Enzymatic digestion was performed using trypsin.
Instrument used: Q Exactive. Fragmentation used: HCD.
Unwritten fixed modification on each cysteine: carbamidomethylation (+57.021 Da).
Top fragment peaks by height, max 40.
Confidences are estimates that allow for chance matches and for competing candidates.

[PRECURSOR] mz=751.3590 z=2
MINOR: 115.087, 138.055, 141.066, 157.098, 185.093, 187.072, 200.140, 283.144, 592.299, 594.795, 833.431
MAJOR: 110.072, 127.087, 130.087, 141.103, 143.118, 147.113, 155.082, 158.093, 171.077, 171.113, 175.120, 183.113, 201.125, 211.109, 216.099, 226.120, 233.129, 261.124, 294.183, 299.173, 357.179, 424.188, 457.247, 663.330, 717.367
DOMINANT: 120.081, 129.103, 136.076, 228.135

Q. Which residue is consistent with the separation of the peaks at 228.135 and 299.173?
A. A gap of 71.038 fits alanine (A), residue mass 71.037.

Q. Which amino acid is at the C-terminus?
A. It is lysine (K).

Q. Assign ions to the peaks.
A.
mz,ion
129.103,y1-H2O
228.135,b2
136.076,immonium Y
120.081,immonium F
147.113,y1
130.087,y1-NH3
717.367,y5
294.183,y2
211.109,b2-NH3
424.188,int. PYY
457.247,y3
299.173,b3
200.140,a2

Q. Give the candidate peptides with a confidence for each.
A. LNAENNEPYYFK - 0.99

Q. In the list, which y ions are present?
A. y1, y2, y3 and y5.

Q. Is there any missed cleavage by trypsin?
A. None present.